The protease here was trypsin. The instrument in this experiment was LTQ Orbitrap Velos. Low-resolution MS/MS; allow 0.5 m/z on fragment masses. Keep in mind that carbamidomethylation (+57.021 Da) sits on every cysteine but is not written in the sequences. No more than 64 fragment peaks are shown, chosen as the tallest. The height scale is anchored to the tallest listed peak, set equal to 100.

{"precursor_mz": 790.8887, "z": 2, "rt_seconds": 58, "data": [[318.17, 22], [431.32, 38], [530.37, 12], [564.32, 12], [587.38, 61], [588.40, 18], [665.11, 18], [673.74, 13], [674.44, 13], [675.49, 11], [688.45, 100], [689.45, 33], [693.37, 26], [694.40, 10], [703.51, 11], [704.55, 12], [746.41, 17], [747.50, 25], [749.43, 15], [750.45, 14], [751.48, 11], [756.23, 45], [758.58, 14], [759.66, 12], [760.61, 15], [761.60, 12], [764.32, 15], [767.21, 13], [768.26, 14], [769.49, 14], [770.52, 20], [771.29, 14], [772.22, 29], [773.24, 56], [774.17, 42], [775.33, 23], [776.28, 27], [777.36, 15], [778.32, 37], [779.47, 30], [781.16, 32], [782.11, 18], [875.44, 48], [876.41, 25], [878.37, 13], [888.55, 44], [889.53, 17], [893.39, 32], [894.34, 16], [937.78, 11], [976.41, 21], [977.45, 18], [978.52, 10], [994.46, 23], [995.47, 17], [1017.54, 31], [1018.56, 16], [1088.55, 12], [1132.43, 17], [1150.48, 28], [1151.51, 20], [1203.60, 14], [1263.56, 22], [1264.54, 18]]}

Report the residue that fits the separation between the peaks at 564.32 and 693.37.
Taking the difference yields 129.05, in agreement with glutamate (E), residue mass 129.04.

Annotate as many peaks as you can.
m/z 318.17: y3
m/z 431.32: y4
m/z 530.37: y5
m/z 564.32: b5
m/z 587.38: y6
m/z 588.40: y6 M+1
m/z 688.45: y7
m/z 689.45: y7 M+1
m/z 693.37: b6
m/z 694.40: b6 M+1
m/z 769.49: y8-H2O
m/z 776.28: b7-H2O
m/z 777.36: b7-H2O M+1
m/z 875.44: b8-H2O
m/z 876.41: b8-H2O M+1
m/z 888.55: y9
m/z 889.53: y9 M+1
m/z 893.39: b8
m/z 894.34: b8 M+1
m/z 976.41: b9-H2O
m/z 994.46: b9
m/z 995.47: b9 M+1
m/z 1017.54: y10
m/z 1018.56: y10 M+1
m/z 1088.55: y11
m/z 1150.48: b11
m/z 1151.51: b11 M+1
m/z 1203.60: y12
m/z 1263.56: b12
m/z 1264.54: b12 M+1

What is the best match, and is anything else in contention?
AYE[Methyl]DAETVTGVINGK
Confidence: 85%

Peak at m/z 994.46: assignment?
The signal at m/z 994.46 corresponds to b9, namely the first 9 residues (AYEDAETVT), charge 1+.

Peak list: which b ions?
b5, b6, b8, b9, b11 and b12.

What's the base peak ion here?
What appears at m/z 688.45 is y7, namely the last 7 residues (TGVINGK), charge 1+.

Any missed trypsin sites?
Count: 0.